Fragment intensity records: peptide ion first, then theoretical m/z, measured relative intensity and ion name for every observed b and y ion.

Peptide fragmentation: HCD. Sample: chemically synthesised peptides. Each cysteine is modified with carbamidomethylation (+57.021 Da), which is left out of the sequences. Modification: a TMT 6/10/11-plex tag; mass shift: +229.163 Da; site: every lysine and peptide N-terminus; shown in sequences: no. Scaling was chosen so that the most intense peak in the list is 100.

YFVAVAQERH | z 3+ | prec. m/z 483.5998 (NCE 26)
156.077	11	y1
156.593	3	y2²⁺
285.143	6	y4²⁺
312.178	6	y2
320.662	29	y5²⁺
370.196	18	y6²⁺
393.234	5	b1
405.714	7	y7²⁺
441.220	15	y3
455.249	1	y8²⁺
540.302	33	b2
569.279	40	y4
639.370	49	b3
640.316	72	y5
647.361	21	b9²⁺
710.407	100	b4
739.385	22	y6
809.476	21	b5
880.513	5	b6

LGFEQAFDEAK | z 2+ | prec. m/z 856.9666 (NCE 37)
343.254	65	b1
376.276	81	y1
400.276	52	b2
447.313	60	y2
547.344	43	b3
576.355	100	y3
676.387	78	b4
691.382	38	y4
804.445	70	b5
838.451	46	y5
875.482	41	b6
909.488	44	y6
1022.551	21	b7
1037.547	25	y7
1137.578	81	b8
1166.589	17	y8
1266.620	35	b9
1313.657	10	y9
1337.657	13	b10
1370.679	38	y10

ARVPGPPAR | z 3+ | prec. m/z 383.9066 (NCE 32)
175.119	48	y1
220.634	15	y4²⁺
229.158	49	b2²⁺
246.156	2	y2
278.692	4	b3²⁺
297.672	19	y6²⁺
301.207	7	b1
343.209	26	y3
355.729	77	b5²⁺
404.256	23	b6²⁺
425.256	2	y8²⁺
452.782	27	b7²⁺
457.308	4	b2
488.301	23	b8²⁺
497.283	100	y5
594.336	83	y6
710.451	5	b5

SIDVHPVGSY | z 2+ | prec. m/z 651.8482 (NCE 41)
182.081	4	y1
269.113	2	y2
317.202	5	b1
391.224	5	b5²⁺
430.286	4	b2
439.750	1	b6²⁺
522.256	3	y5
545.313	100	b3
644.382	44	b4
781.441	7	b5

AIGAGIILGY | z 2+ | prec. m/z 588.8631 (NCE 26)
182.081	12	y1
239.103	13	y2
352.187	13	y3
465.271	3	y4
599.371	25	b5
712.456	99	b6
825.540	100	b7
938.624	16	b8
995.645	8	b9

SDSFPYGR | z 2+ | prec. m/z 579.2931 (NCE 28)
175.119	44	y1
232.140	7	y2
317.202	13	b1
395.204	2	y3
432.229	100	b2
492.257	21	y4
519.261	19	b3
639.325	10	y5
666.330	68	b4
726.357	71	y6
763.382	2	b5
841.384	7	y7
926.446	16	b6
983.467	11	b7

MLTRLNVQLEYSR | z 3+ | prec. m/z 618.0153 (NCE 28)
175.119	43	y1
425.214	29	y3
554.257	14	y4
593.352	29	b8²⁺
649.894	29	b9²⁺
667.341	29	y5
714.416	100	b10²⁺
795.400	29	y6
795.947	14	b11²⁺
839.463	29	b12²⁺

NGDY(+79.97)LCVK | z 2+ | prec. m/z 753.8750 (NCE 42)
344.213	50	b1
376.276	100	y1
401.235	16	b2
475.344	30	y2
516.262	89	b3
635.375	36	y3
748.459	14	y4
759.291	20	b4
872.375	10	b5
991.489	7	y5
1032.406	11	b6
1131.474	8	b7
1163.537	9	y7

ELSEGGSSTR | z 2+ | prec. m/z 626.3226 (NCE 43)
175.119	88	y1
276.167	9	y2
359.213	100	b1
472.297	46	b2
559.329	36	b3
564.274	73	y6
688.371	40	b4
693.316	15	y7
745.393	23	b5
780.348	32	y8
802.414	42	b6
889.446	21	b7
893.432	53	y9

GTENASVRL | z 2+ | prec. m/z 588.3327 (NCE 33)
287.192	14	b1
288.203	9	y2
387.271	5	y3
388.239	9	b2
517.282	32	b3
522.785	100	b8²⁺
545.341	9	y5
631.325	23	b4
659.383	23	y6
702.362	23	b5
789.394	36	b6
888.462	18	b7
889.474	14	y8

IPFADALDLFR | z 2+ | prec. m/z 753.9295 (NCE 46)
175.119	83	y1
322.187	18	y2
343.254	61	b1
435.271	100	y3
440.307	3	b2
534.280	1	y9²⁺
550.298	10	y4
587.375	8	b3
658.413	6	b4
663.382	4	y5
734.420	52	y6
773.440	26	b5
844.477	10	b6
849.446	5	y7
920.484	7	y8
1067.552	5	y9
1072.588	5	b8
1164.605	18	y10

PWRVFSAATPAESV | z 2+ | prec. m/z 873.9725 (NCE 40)
118.086	39	y1
205.118	64	y2
502.251	24	y5
537.308	92	b7²⁺
572.827	100	b8²⁺
623.351	90	b9²⁺
669.403	31	b3
671.877	24	b10²⁺
707.396	36	b11²⁺
915.540	18	b5
1002.572	24	b6
1073.609	46	b7
1144.646	27	b8
1245.694	40	b9

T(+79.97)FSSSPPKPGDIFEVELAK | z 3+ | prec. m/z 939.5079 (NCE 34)
376.276	100	y1
411.184	30	b1
447.313	28	y2
560.397	30	y3
685.860	39	b8²⁺
689.440	30	y4
788.508	18	y5
820.410	35	b11²⁺
902.535	14	y12²⁺
917.551	23	y6
951.061	16	y13²⁺
999.587	79	y14²⁺
1043.103	18	y15²⁺
1064.619	19	y7
1130.135	14	y17²⁺
1177.703	30	y8
1185.605	15	b17²⁺
1203.670	28	y18²⁺
1446.804	39	y11